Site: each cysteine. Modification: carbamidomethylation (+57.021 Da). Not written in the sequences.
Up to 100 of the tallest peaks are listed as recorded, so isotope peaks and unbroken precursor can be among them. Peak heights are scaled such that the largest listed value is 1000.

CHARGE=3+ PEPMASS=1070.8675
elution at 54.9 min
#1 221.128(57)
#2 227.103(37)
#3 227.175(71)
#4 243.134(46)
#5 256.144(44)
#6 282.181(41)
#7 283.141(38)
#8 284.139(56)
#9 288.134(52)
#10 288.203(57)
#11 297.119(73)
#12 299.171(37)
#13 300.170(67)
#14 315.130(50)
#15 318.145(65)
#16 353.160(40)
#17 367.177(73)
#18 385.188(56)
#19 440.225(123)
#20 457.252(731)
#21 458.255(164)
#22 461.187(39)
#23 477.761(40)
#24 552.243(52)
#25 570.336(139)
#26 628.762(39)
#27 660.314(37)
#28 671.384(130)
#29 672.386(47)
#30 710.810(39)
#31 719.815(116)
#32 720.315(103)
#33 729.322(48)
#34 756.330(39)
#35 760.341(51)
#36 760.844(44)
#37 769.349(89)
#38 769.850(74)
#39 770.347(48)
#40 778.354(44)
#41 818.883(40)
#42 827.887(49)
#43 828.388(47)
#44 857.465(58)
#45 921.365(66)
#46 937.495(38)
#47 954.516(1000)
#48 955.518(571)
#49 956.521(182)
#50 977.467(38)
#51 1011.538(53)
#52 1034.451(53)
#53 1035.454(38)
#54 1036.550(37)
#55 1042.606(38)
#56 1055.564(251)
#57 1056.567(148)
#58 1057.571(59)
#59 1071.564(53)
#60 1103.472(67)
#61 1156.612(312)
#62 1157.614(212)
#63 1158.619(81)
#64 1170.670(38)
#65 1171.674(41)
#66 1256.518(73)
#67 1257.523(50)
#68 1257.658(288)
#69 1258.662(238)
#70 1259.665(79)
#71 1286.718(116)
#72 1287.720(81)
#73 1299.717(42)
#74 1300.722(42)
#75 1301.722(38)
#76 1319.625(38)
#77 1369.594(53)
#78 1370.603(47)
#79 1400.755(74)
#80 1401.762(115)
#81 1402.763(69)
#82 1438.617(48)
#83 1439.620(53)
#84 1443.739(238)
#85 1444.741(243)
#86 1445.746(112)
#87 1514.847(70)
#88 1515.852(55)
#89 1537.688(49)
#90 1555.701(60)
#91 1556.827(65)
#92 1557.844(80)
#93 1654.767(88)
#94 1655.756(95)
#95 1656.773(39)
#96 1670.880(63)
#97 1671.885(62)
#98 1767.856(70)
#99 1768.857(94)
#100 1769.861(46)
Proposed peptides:
1) FSTPEGHQGEGELSVVIWTTTPWTLPANR, probability 99%
Modifications: none; Molecular formula: C145H216N38O45; Theoretical neutral mass: 3209.5782 Da; Intensity explained: 78%; Protein: Isoleucine--tRNA ligase (ileS, B6EMY6); Position in protein: 226-254; Protein's organism: Aliivibrio salmonicida; Observed mass: 3209.581 Da
Peaks accounted for:
227.103: int(PE)
243.134: int(EL)
256.144: int(PW-CO)
282.181: int(LPA)
283.141: int(PAN)
284.139: int(PW)
288.134: int(WT)
297.119: int(QGE-H2O)
300.170: int(IW)
315.130: int(QGE)
318.145: b3-H2O
367.177: int(TPW-H2O)
385.188: int(TPW)
440.225: y4-NH3
457.252: y4
458.255: y4 iso1
477.761: y8^2+
570.336: y5
628.762: b12^2+
671.384: y6
672.386: y6 iso1
719.815: b14-H2O^2+
720.315: b14-H2O^2+ iso1
756.330: b7
769.349: b15-H2O^2+
769.850: b15-H2O^2+ iso1
770.347: b15-H2O^2+ iso2
778.354: b15^2+
818.883: b16-H2O^2+
827.887: b16^2+
828.388: b16^2+ iso1
857.465: y7
937.495: y8-NH3
954.516: y8
955.518: y8 iso1
956.521: y8 iso2
977.467: b18^2+
1055.564: y9
1056.567: y9 iso1
1057.571: y9 iso2
1156.612: y10
1157.614: y10 iso1
1158.619: y10 iso2
1256.518: b12
1257.523: b12 iso1
1257.658: y11
1258.662: y11 iso1
1259.665: y11 iso2
1369.594: b13
1370.603: b13 iso1
1438.617: b14-H2O
1439.620: b14-NH3
1443.739: y12
1444.741: y12 iso1
1445.746: y12 iso2
1537.688: b15-H2O
1555.701: b15
1556.827: y13
1654.767: b16
1767.856: b17
1768.857: b17 iso1
1769.861: b17 iso2

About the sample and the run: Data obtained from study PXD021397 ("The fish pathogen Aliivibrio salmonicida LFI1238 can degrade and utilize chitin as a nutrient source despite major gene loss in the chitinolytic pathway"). The biological material was derived from Aliivibrio salmonicida LFI1238. Conditions of this sample: strain: LFI1238; medium: minimal medium with 1% beta-chitin as sole carbon source; time: mid-exponential phase. Digestion of the proteins employed trypsin. Mass spectrometer Q Exactive, fragmentation HCD.